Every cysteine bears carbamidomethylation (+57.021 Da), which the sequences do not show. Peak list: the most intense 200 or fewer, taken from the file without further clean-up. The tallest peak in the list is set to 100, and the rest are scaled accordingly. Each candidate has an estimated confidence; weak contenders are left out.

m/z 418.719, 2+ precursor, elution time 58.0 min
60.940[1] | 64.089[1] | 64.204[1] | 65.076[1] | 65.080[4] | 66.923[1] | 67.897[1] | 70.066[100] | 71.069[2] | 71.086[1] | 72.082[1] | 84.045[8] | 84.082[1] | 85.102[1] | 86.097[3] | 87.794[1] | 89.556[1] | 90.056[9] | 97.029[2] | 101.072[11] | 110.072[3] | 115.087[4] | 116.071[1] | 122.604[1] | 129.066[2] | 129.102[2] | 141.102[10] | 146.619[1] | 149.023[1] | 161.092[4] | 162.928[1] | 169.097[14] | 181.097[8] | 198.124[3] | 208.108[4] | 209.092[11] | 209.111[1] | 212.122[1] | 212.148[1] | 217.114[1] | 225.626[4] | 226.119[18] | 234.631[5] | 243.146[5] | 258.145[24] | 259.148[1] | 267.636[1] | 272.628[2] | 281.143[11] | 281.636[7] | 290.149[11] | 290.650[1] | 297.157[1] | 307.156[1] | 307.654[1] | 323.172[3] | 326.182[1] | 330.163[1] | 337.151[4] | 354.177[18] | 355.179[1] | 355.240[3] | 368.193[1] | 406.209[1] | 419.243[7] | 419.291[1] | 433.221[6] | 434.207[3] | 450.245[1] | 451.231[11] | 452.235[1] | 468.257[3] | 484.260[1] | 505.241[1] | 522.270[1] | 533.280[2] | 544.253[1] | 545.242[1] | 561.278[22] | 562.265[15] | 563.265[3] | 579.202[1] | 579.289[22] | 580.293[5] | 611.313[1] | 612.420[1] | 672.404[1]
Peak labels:
90.06  y1 +A
161.09  y2 +A
258.15  y3 +P
611.31  y6 +PQQ
226.12  b2 +QP
323.17  b3 +P
451.23  b4 +Q
579.29  b5 +Q
368.19  y4-H2O
208.11  b2-H2O
209.09  b2-NH3
433.22  b4-H2O
434.21  b4-NH3
561.28  b5-H2O
562.27  b5-NH3
101.07  a1
198.12  a2
141.10  PA-CO internal
169.10  PA internal
297.16  QPA internal
354.18  PQQ internal
522.27  PQQPA internal
70.07  immonium P
84.05  immonium Q-NH3
71.07  immonium P iso1
209.11  b2-H2O iso1
259.15  y3 iso1
355.18  PQQ internal iso1
452.24  b4 iso1
563.27  b5-NH3 iso1
580.29  b5 iso1
Assignment: QPPQQPAA 0.80
Precursor neutral mass: 835.423 Da

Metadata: The sample is from Homo sapiens. Recorded for this sample: material: glioblastoma cell line cells. Acquired with HCD fragmentation.